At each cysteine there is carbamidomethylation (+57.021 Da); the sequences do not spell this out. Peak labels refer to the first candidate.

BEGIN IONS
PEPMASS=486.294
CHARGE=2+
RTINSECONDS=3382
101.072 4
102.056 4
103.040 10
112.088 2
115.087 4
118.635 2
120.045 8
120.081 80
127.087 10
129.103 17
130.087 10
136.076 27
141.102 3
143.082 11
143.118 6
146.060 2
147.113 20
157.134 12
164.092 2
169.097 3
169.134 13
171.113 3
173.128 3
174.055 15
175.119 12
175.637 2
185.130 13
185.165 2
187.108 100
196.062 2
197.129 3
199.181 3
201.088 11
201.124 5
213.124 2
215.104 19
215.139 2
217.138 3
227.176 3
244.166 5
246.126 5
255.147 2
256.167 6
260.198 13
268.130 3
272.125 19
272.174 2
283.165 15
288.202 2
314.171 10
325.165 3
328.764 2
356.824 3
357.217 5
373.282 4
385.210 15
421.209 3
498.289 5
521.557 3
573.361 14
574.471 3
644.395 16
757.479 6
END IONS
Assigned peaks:
| m/z | ion |
|---|---|
| 147.113 | y(1)+ |
| 260.198 | y(2)+ |
| 373.282 | y(3)+ |
| 573.361 | y(5)+ |
| 644.395 | y(6)+ |
| 757.479 | y(7)+ |
| 215.104 | b(2)+ |
| 129.103 | y(1)-H2O+ |
| 130.087 | y(1)-NH3+ |
| 187.108 | a(2)+ |
| 256.167 | internal-LAA |
| 272.125 | internal-AAE |
| 314.171 | internal-AEI |
| 385.210 | internal-LAAE |
| 102.056 | immonium E |
Assignment: DVLAAEILK - confident, 98%
Modified residues: none; Chemical formula: C44H78N10O14; Theoretical neutral mass: 970.5699 Da; Intensity explained: 44%; Cleavages seen: 6 of 8; Order taken from the database: D1-V2, A5-E6

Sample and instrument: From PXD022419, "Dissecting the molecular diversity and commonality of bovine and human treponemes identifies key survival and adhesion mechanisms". Sample details: organism: Treponema sp. T19; material: cell pellet. enzyme=trypsin. Measurements were performed with Q Exactive as the instrument.